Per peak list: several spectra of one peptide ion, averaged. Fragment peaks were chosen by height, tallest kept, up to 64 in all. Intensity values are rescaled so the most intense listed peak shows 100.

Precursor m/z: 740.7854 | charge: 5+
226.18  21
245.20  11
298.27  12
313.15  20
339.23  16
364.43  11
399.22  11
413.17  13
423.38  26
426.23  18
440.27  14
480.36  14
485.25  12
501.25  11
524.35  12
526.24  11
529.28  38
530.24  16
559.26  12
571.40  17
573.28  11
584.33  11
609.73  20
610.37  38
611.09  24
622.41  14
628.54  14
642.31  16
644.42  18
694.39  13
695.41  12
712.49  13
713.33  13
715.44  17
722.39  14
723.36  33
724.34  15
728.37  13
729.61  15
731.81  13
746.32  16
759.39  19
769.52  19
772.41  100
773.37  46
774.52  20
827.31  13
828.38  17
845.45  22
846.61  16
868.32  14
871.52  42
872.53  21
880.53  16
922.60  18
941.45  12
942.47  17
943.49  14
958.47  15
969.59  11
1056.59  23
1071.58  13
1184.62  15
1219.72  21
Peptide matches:
#1 QYGPAASAVILPQLTSQNVTFDN[+0.9840]VQNAVGADLQIR | 45%
#2 QYGPAASAVILPQLTSQN[+0.9840]VTFDNVQNAVGADLQIR | 45%
Too few site-determining ions to place the modification firmly.
Protein's organism: Escherichia coli
What each peak is under the best match:
226.18  21 [none]
245.20  11 [none]
298.27  12 [none]
313.15  20 [none]
339.23  16 [none]
364.43  11 [none]
399.22  11 [y3-NH3]
413.17  13 [none]
423.38  26 [none]
426.23  18 [none]
440.27  14 [none]
480.36  14 [none]
485.25  12 [none]
501.25  11 [none]
524.35  12 [none]
526.24  11 [none]
529.28  38 [y4]
530.24  16 [y4 isotope]
559.26  12 [none]
571.40  17 [none]
573.28  11 [none]
584.33  11 [none]
609.73  20 [none]
610.37  38 [none]
611.09  24 [none]
622.41  14 [none]
628.54  14 [none]
642.31  16 [none]
644.42  18 [y5]
694.39  13 [none]
695.41  12 [none]
712.49  13 [none]
713.33  13 [none]
715.44  17 [y6]
722.39  14 [none]
723.36  33 [none]
724.34  15 [none]
728.37  13 [b8-H2O]
729.61  15 [none]
731.81  13 [none]
746.32  16 [b8]
759.39  19 [none]
769.52  19 [none]
772.41  100 [y7]
773.37  46 [y7 isotope]
774.52  20 [none]
827.31  13 [none]
828.38  17 [b9-NH3]
845.45  22 [b9]
846.61  16 [none]
868.32  14 [none]
871.52  42 [y8]
872.53  21 [y8 isotope]
880.53  16 [none]
922.60  18 [none]
941.45  12 [b10-NH3]
942.47  17 [y9]
943.49  14 [none]
958.47  15 [b10]
969.59  11 [none]
1056.59  23 [y10]
1071.58  13 [b11]
1184.62  15 [y11]
1219.72  21 [none]

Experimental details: The sample is from Escherichia coli. Precursors were fragmented using HCD. The fragment scans are low resolution (about ±0.5 m/z).